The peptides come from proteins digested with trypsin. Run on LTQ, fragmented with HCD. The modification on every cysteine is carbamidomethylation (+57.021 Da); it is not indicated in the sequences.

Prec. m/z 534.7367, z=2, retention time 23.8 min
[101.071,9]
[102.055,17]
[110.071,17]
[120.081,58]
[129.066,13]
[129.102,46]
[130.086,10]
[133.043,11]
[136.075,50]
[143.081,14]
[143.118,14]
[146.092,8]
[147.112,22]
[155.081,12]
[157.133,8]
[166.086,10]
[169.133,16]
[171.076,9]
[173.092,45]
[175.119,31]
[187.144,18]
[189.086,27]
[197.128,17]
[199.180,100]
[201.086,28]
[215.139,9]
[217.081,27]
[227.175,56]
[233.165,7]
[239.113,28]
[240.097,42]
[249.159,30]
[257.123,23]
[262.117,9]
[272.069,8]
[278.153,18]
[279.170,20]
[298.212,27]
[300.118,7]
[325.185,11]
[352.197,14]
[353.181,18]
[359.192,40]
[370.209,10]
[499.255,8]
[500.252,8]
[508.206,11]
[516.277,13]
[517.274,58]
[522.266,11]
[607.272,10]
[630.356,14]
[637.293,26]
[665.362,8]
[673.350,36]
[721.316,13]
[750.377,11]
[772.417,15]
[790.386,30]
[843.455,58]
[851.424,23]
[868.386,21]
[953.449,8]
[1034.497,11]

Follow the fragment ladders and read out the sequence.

Precursor neutral mass is 1067.459 Da (m/z 534.7367, charge state 2+).

The y series goes from the C-terminus, and its starting value is water plus a proton (19.018):
y1 147.112: +128.094 = K
y2 278.153: +131.041 = M
y4 508.206: +230.053 = possibly D + D
y5 607.272: +99.066 = V
y6 721.316: +114.044 = N
y7 868.386: +147.070 = F
Step from the final y ion to the whole peptide (MH+): 200.08 = possibly A + E

From these steps alone: [200.08]FNV[230.053]MK.

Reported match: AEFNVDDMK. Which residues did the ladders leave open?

AE weighs 200.080, for the gap of 200.08.
DD weighs 230.054, for the gap of 230.053.
Calculated mass 1067.459 Da; observed 1067.459 Da.

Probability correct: 0.99
Fragment matches:
120.081  imm(F)
129.102  y1-H2O
173.092  a2
201.086  b2
147.112  y1
868.386  y7
278.153  y2
102.055  imm(E)
721.316  y6
508.206  y4
607.272  y5
130.086  y1-NH3